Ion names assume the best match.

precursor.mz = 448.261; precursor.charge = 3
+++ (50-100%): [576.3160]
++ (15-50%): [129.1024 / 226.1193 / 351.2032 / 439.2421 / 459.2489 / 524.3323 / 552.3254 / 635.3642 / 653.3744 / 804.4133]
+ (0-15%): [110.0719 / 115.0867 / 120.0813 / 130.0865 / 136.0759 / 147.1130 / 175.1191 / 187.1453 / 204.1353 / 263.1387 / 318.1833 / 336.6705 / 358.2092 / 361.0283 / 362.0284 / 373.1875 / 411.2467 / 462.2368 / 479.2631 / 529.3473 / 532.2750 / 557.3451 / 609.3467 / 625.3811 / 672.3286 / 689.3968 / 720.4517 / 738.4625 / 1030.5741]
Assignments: {"y1+ +K": 147.1130, "y2+ +G": 204.1353, "y3+ +F": 351.2032, "y4+ +Q": 479.2631, "y5+ +P": 576.3160, "y6+ +L": 689.3968, "b5+": 439.2421, "b6+ +L": 552.3254, "b7+ +T": 653.3744, "y1-H2O+": 129.1024, "y1-NH3+": 130.0865, "y4-NH3+": 462.2368, "b7-H2O+": 635.3642, "b7-H2O++": 318.1833, "a5+": 411.2467, "a6+": 524.3323, "a7+": 625.3811, "internal PQ": 226.1193, "internal PQF": 373.1875, "immonium F": 120.0813}
Proposed peptides:
1. RPGGALTLPQFGK at M+1 - strong
Modified residues: none | Chemical formula: C61H100N18O16 | Explained intensity: 71% | Cleavages seen: 8 of 12 | Residues the ladder does not order: R1-A5

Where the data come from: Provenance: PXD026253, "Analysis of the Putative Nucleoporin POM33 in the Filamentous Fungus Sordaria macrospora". The sample under study is from Sordaria macrospora. Sample conditions: material: mycelium; medium: biomalt maize medium (BMM), liquid; time: 3 days growth; extract: anti-TagRFP-T pulldown, in-gel tryptic digest. Peptides were generated by digestion with trypsin. Measured on Q Exactive HF. Note that fragments of known charge are reported as if singly charged.